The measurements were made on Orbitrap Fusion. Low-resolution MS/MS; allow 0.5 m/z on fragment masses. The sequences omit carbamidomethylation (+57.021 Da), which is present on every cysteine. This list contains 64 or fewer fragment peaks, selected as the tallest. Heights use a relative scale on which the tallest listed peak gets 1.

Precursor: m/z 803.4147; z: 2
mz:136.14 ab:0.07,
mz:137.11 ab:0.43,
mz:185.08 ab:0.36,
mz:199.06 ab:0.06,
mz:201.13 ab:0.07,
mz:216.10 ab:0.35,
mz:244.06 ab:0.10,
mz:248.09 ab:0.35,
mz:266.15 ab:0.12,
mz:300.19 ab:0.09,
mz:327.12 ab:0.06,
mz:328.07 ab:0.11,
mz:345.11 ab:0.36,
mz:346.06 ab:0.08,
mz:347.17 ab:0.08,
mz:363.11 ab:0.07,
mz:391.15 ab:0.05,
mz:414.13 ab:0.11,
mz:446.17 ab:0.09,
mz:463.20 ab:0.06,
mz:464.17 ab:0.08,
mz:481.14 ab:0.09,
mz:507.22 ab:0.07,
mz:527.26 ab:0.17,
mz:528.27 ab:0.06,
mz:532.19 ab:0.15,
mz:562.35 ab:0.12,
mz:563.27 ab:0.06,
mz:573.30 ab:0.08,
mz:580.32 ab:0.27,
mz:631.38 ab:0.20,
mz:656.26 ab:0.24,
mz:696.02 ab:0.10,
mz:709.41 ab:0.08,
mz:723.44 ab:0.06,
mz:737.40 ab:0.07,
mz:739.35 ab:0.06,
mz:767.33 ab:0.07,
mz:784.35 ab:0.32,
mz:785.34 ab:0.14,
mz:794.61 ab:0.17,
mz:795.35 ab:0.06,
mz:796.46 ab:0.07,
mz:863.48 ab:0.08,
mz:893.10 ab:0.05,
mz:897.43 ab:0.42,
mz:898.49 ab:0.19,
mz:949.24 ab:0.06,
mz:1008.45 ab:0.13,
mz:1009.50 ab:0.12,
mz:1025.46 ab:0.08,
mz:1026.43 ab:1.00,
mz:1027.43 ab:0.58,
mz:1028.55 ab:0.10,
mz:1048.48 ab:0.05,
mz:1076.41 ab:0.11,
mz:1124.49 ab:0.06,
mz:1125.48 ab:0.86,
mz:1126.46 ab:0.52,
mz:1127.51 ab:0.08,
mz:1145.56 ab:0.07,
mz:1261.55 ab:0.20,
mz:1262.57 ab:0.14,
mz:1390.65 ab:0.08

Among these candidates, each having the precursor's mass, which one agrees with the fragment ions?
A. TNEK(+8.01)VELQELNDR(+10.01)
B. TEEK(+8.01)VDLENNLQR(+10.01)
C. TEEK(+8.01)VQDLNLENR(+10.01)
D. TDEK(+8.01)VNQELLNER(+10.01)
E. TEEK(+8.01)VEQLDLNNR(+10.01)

A - TNEK(+8.01)VELQELNDR(+10.01). Matching the b and y ions to the spectrum gives 19 for A, 1 for B, 2 for C, 5 for D and 2 for E.

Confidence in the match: very high
Marked peaks: 185.08 = y1 | 300.19 = y2 | 414.13 = y3 | 527.26 = y4 | 656.26 = y5 | 784.35 = y6 | 897.43 = y7 | 1026.43 = y8 | 1125.48 = y9 | 1261.55 = y10 | 631.38 = y10^2+ | 1390.65 = y11 | 696.02 = y11^2+ | 216.10 = b2 | 345.11 = b3 | 481.14 = b4 | 580.32 = b5 | 709.41 = b6 | 767.33 = y6-17 | 1008.45 = y8-18 | 199.06 = b2-17 | 327.12 = b3-18 | 328.07 = b3-17 | 463.20 = b4-18 | 464.17 = b4-17 | 562.35 = b5-18 | 794.61 = precursor-18^2+ | 528.27 = y4 isotope | 785.34 = y6 isotope | 898.49 = y7 isotope | 1027.43 = y8 isotope | 1126.46 = y9 isotope | 1262.57 = y10 isotope